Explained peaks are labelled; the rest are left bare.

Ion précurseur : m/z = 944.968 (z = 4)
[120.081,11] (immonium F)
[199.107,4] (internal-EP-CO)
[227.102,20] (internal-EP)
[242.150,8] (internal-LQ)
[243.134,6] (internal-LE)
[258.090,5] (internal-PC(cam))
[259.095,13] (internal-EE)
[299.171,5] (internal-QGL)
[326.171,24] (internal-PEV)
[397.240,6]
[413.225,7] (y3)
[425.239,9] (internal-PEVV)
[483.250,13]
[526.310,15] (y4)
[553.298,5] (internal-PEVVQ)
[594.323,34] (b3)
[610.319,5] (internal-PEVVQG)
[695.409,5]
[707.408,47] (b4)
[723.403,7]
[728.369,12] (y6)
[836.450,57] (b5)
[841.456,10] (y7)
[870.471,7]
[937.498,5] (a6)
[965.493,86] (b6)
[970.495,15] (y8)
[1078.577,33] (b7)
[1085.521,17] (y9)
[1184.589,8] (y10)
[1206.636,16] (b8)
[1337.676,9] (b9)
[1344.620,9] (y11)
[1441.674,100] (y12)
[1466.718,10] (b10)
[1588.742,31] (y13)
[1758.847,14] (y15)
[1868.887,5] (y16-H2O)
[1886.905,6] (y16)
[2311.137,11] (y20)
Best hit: (tmtpro)-TGMLEELQMEPEVVQGLFPC(cam)VDELSDIHTR
Match confidence: high
Other candidates: nothing close
Modifications: a TMTpro tag on the N-terminus and carbamidomethylation on C20
Chemical formula: C157[13C]7H263N39[15N]2O54S3
Theoretical neutral mass: 3775.8432 Da
Share of listed intensity explained: 95%
Order taken from the database: T1-M3, P11-V14, G16-L17, S25-D26, H28-R30

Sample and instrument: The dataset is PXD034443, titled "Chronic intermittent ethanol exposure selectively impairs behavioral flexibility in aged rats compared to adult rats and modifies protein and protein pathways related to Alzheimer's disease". Source organism: Rattus norvegicus. Experimental condition: material: hippocampus; time: aged (70 weeks old at start); tmt mix: ethanol gavage and water gavage rats; fraction: 21. Proteins were cut into peptides with trypsin. Which instrument? Q Exactive HF.